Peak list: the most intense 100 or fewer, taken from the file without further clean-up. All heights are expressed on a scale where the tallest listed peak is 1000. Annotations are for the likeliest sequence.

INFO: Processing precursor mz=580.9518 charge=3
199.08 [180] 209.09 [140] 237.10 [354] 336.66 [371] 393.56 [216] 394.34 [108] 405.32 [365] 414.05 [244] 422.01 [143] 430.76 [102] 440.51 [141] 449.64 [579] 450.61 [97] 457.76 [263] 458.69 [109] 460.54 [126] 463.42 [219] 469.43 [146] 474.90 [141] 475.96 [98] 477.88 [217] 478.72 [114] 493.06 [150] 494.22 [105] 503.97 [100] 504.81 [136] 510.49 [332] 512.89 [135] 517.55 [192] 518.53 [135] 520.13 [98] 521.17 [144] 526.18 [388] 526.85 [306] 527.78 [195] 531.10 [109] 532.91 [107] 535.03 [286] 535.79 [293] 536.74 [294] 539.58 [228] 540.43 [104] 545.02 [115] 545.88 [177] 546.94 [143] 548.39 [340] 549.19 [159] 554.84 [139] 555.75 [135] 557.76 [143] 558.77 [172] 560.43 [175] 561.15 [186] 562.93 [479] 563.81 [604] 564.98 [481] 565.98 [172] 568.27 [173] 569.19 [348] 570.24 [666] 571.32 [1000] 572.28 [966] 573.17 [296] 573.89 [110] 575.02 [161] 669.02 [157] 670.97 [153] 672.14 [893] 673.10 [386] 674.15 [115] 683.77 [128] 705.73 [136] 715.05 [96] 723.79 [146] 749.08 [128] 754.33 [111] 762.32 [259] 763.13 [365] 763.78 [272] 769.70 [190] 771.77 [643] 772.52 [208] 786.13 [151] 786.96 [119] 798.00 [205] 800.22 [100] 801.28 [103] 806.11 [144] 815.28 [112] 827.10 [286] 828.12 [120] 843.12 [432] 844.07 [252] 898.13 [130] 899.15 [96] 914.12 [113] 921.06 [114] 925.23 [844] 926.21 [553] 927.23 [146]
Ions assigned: 672.14 (y6), 771.77 (y16²⁺), 449.64 (b10²⁺), 673.10 (y6 M+1), 405.32 (b9-H2O²⁺), 536.74 (y11²⁺), 457.76 (y9²⁺), 762.32 (b16²⁺), 798.00 (b17²⁺), 199.08 (b2)
Peptide: VVDGPNSSAAGNPDEIAK
Estimated probability: 0.99
Mods: none
Formula: C72H117N21O29
Bond coverage: 7 of 17
Observed mass: 1739.834 Da
Order not shown by the fragments: D3-S7, S8-A9, G11-N12, P13-I16

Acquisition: Digestion of the proteins employed trypsin. Fragmentation was carried out by CID. Low-resolution MS/MS; allow 0.5 m/z on fragment masses.